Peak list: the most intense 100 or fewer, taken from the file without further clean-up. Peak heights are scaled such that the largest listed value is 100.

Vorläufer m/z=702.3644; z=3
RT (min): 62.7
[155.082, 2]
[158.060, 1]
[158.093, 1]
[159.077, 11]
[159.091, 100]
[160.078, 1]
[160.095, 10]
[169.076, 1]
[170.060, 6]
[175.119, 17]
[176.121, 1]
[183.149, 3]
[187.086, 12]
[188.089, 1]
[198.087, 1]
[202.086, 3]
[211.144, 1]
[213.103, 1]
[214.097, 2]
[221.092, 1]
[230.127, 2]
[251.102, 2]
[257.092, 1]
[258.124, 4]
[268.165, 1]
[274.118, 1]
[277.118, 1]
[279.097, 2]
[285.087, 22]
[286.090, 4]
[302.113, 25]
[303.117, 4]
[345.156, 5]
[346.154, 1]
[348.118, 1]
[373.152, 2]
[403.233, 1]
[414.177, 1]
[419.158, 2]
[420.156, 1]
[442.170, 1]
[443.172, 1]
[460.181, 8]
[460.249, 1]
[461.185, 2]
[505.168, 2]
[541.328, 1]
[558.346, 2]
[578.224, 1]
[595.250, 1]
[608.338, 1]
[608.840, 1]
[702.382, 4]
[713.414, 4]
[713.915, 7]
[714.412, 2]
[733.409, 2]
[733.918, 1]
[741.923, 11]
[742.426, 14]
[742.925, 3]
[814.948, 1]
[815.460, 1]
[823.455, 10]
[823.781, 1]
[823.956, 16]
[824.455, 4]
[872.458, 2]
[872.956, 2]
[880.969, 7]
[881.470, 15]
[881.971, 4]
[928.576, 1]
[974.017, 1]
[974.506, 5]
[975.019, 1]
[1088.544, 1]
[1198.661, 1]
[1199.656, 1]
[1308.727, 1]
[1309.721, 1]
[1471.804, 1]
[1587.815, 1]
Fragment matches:
* 175.119 = y1 +R
* 558.346 = y4 +NIR
* 928.576 = y7 +LKE
* 608.338 = y10^2+ +GTE
* 713.414 = y12^2+ +PL
* 741.923 = y13^2+ +G
* 823.455 = y14^2+ +Y
* 880.969 = y15^2+ +D
* 974.017 = y16^2+ +W
* 159.077 = b2 +SA
* 345.156 = b3 +W
* 460.181 = b4 +D
* 158.093 = y1-NH3
* 1198.661 = y10-NH3
* 733.409 = y13-NH3^2+
* 814.948 = y14-NH3^2+
* 872.458 = y15-NH3^2+
* 442.170 = b4-H2O
* 155.082 = GP internal
* 183.149 = PL-CO internal
* 211.144 = PL internal
* 221.092 = YG internal
* 230.127 = AW-CO internal
* 251.102 = DY-CO internal
* 258.124 = AW internal
* 268.165 = GPL internal
* 274.118 = WD-CO internal
* 279.097 = DY internal
* 302.113 = WD internal
* 373.152 = AWD internal
* 159.091 = imm. W
* 160.078 = b2 isotope
* 160.095 = imm. W isotope
* 176.121 = y1 isotope
* 303.117 = WD internal isotope
* 461.185 = b4 isotope
* 608.840 = y10^2+ isotope
* 713.915 = y12^2+ isotope
* 714.412 = y12^2+ 2nd isotope
* 742.426 = y13^2+ isotope
* 742.925 = y13^2+ 2nd isotope
* 823.956 = y14^2+ isotope
* 824.455 = y14^2+ 2nd isotope
* 872.956 = y15-NH3^2+ isotope
* 1199.656 = y10-NH3 isotope
Best hit: SAWDYGPLGTELKENIRR (prob. 0.90)
Molecular formula: C93H145N27O29 | Theoretical neutral mass: 2104.0702 Da | Precursor mass error: +0.6 ppm | Matched intensity: 75% | Bond coverage: 9 of 17

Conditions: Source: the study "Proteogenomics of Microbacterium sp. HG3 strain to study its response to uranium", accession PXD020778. Organism: Microbacterium sp. The sample: strain: HG3. The digestion used trypsin. The instrument used was Q Exactive HF.